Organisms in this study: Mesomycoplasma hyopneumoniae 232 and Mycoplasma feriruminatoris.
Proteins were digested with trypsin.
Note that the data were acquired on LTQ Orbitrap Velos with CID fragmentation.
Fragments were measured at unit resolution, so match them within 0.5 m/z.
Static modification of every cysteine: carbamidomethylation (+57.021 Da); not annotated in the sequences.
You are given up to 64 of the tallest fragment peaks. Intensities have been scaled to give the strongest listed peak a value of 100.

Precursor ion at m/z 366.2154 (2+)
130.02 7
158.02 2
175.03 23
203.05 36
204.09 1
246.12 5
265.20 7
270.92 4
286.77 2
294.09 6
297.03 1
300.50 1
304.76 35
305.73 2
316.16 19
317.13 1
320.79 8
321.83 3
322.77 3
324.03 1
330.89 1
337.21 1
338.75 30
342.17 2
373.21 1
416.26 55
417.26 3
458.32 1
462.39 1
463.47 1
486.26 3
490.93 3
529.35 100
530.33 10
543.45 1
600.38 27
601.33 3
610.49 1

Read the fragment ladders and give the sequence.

Neutral mass 730.416 Da (precursor m/z 366.2154, 2+).

y series, C-terminal residue first, counted from water plus a proton (19.018):
y2 246.12: +227.10 = a gap, perhaps A + R, or K/Q + V, or L/I + N
y4 416.26: +170.14 = a gap, perhaps A + V, or G + L/I
y5 529.35: +113.09 = L/I
y6 600.38: +71.03 = A
From the last y ion to the whole peptide (MH+): 131.04 = M

The b series is read from the N-terminus and starts from a proton (1.007):
b2 203.05: +202.04 = a gap, perhaps A + M, or D + S, or T + T
b3 316.16: +113.11 = L/I
b4 373.21: +57.05 = G
b5 486.26: +113.05 = L/I
Difference between MH+ less water and the last b ion: 227.15 = a gap, perhaps A + R, or K/Q + V, or L/I + N

Reading, N- to C-terminus: MALGL<227.10> (unresolved stretches are given as masses). I and L are not distinguished.

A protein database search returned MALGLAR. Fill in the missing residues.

AR weighs 227.138, for the gap of 227.10.
Calculated mass 730.416 Da; observed 730.416 Da.

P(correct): 0.99
Fragment assignments: 246.12 (y2 +AR), 416.26 (y4 +GL), 529.35 (y5 +L), 265.20 (y5^2+), 600.38 (y6 +A), 203.05 (b2 +MA), 316.16 (b3 +L), 373.21 (b4 +G), 486.26 (b5 +L), 158.02 (y1-NH3), 175.03 (a2 or y1), 417.26 (y4 iso1), 530.33 (y5 iso1), 601.33 (y6 iso1)